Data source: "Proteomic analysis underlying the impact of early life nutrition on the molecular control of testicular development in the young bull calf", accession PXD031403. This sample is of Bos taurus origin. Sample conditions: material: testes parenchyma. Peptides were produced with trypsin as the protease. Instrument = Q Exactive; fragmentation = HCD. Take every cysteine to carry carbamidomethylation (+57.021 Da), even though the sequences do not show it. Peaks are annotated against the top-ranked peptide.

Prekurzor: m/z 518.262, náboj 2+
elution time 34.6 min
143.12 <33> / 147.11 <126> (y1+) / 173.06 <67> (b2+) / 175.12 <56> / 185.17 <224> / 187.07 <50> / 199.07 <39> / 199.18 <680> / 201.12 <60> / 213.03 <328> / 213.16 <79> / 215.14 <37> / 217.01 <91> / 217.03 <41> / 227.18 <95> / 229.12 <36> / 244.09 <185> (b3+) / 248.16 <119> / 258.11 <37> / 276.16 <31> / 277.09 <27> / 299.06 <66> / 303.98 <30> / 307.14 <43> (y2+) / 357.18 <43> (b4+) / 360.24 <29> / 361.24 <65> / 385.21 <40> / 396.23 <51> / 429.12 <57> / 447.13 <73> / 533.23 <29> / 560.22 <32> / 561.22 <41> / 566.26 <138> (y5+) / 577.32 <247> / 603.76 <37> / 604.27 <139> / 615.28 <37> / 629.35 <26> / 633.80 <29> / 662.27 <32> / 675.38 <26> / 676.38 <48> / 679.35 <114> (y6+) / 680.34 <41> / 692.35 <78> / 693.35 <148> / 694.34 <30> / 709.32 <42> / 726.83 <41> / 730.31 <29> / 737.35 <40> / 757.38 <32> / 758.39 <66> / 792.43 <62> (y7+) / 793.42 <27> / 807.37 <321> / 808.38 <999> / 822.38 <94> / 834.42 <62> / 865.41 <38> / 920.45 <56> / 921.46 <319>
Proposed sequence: DGALLGTTCK, probability 0.90
Mods: only the fixed ones; Monoisotopic mass: 1034.5066 Da; Intensity explained: 12%; Bonds covered: 6 of 9; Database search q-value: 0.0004; Source protein: Coronin-7 (CORO7, Q0V8F1); Position in protein: 179-188; Precursor neutral mass: 1034.509 Da